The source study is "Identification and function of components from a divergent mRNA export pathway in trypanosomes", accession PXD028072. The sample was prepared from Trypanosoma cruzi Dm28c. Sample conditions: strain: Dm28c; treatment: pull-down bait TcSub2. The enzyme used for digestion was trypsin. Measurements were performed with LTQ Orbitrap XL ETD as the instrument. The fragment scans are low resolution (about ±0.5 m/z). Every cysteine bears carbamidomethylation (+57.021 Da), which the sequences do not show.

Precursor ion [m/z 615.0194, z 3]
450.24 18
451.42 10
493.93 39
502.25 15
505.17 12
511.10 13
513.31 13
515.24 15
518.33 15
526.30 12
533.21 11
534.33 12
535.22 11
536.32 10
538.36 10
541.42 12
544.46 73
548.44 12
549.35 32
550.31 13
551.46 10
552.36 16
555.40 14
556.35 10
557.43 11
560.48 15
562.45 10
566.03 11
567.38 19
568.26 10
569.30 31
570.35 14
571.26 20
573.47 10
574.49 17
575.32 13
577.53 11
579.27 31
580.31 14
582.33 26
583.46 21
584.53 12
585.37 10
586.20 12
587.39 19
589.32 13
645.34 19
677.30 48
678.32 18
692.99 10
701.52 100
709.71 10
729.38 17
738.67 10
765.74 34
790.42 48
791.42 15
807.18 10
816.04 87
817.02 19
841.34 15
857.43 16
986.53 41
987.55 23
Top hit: VITKGDDKPVIQVQFR
Certainty: 99%
Mods: none | Mass error: +0.0 ppm | Neutral mass: 1842.036 Da
Matched peaks:
y3	450.24
y8^2	493.93
y14^3	544.46
y4	549.35
y4+i	550.31
y5	677.30
y5+i	678.32
y12^2	701.52
b7	729.38
y13^2	765.74
y6	790.42
y6+i	791.42
y14^2	816.04
b8	857.43
y8	986.53
y8+i	987.55